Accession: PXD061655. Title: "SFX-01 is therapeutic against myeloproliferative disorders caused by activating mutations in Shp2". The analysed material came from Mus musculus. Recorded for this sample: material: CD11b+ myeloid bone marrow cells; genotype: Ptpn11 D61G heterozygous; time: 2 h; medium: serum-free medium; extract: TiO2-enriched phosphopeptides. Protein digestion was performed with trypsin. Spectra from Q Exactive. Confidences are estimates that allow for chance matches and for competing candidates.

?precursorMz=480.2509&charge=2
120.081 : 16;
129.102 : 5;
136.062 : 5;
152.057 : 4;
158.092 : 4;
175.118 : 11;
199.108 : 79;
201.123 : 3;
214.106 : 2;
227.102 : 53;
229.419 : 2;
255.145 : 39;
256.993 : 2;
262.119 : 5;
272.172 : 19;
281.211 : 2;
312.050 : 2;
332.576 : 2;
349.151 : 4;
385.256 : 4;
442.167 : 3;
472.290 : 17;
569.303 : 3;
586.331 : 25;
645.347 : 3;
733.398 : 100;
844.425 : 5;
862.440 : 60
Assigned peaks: 175.12 (y1), 272.17 (y2), 385.26 (y3), 472.29 (y4), 586.33 (y5), 733.40 (y6), 862.44 (y7), 227.10 (b2), 158.09 (y1-NH3), 255.15 (y2-NH3), 569.30 (y5-NH3), 844.43 (y7-H2O), 199.11 (a2), 201.12 (int SL), 262.12 (int FN), 349.15 (int FNS), 120.08 (imm(F))
Possible peptides:
#1 PEFNSLPR [99%]
Molecular formula: C43H66N12O13
Calculated monoisotopic mass: 958.4872 Da
Precursor mass error: +0.0 ppm
Explained intensity: 93%
Bonds covered: 7 of 7
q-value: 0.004
Protein match: PML-RARA-regulated adapter molecule 1 (Pram1, Q6BCL1)
Protein positions: 370-377
Measured neutral mass: 958.487 Da
Peptide ends: one end was not made by the enzyme
Residues whose order the peaks leave open: none